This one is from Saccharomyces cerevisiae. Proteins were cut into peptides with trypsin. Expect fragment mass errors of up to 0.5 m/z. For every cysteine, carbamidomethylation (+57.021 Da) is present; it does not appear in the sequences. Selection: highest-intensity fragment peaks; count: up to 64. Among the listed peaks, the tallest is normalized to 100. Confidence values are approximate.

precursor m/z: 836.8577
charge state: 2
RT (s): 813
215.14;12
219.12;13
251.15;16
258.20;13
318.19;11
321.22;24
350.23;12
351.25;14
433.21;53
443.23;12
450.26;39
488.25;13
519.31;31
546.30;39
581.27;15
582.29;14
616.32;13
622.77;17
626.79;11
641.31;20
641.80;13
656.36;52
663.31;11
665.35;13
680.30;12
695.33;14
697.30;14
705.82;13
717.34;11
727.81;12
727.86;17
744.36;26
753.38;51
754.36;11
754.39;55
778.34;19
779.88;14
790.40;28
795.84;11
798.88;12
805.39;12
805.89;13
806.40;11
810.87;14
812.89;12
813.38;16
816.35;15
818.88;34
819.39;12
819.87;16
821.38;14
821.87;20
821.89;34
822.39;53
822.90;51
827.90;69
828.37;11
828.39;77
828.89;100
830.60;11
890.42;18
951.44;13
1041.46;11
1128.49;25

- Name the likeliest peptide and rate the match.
    SMVDLSESENMESSK (confidence 99%)

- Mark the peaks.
    219.12 b2
  318.19 b3
  321.22 y3
  433.21 b4
  450.26 y4
  546.30 b5
  581.27 y5
  695.33 y6
  727.86 y13^2
  744.36 b7-H2O
  827.90 parent-H2O^2

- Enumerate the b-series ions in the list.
  b2, b3, b4 and b5.